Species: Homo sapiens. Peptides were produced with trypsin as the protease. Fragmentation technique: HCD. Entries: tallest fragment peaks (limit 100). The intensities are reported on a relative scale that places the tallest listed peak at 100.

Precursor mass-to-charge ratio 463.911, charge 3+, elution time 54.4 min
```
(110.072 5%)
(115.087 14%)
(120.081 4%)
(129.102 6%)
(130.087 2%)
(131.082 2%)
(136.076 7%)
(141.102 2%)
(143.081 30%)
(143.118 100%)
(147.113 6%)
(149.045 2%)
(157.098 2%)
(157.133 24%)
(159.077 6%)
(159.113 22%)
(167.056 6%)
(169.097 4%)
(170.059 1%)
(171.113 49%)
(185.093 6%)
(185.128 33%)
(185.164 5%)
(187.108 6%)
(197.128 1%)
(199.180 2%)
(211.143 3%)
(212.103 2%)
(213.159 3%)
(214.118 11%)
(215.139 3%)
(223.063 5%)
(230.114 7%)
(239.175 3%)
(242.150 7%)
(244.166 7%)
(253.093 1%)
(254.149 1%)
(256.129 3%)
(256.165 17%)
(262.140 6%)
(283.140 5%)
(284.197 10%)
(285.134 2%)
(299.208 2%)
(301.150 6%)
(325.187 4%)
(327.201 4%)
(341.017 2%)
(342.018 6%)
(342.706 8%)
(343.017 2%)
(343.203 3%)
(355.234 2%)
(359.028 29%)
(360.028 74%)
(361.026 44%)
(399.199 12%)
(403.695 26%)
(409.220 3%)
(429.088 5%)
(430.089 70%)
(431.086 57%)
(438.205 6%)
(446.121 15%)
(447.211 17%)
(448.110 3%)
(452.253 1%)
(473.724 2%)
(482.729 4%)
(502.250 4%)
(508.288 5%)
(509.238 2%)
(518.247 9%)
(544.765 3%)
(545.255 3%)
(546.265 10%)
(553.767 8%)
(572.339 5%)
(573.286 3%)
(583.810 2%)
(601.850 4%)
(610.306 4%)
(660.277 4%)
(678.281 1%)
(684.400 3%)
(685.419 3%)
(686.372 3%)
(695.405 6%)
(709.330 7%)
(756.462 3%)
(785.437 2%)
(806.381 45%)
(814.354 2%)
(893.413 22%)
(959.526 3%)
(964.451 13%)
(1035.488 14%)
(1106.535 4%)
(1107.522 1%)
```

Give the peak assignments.
147.11 (y1 +K), 262.14 (y2 +D), 399.20 (y3 +H), 546.27 (y4 +F), 709.33 (y5 +Y), 806.38 (y6 +P), 403.70 (y6(2+)), 893.41 (y7 +S), 447.21 (y7(2+)), 964.45 (y8 +A), 482.73 (y8(2+)), 1035.49 (y9 +A), 518.25 (y9(2+)), 1106.54 (y10 +A), 553.77 (y10(2+)), 610.31 (y11(2+) +L), 171.11 (b2 +AV), 284.20 (b3 +L), 355.23 (b4 +A), 129.10 (y1-H2O), 130.09 (y1-NH3), 438.21 (y7-H2O(2+)), 473.72 (y8-H2O(2+)), 509.24 (y9-H2O(2+)), 544.77 (y10-H2O(2+)), 545.26 (y10-NH3(2+)), 143.12 (a2), 212.10 (internal AAS-H2O), 214.12 (internal AAA), 230.11 (internal AAS), 256.13 (internal ASP), 256.17 (internal LAA), 301.15 (internal AAAS), 327.20 (internal LAAA), 660.28 (internal PYFHD), 110.07 (H immonium), 120.08 (F immonium), 136.08 (Y immonium)

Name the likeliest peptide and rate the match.
AVLAAASPYFHDK - 99%

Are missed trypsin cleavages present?
Missed cleavages: none.

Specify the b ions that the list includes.
b2, b3 and b4.

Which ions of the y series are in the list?
y1, y2, y3, y4, y5, y6, y7, y8, y9, y10 and y11.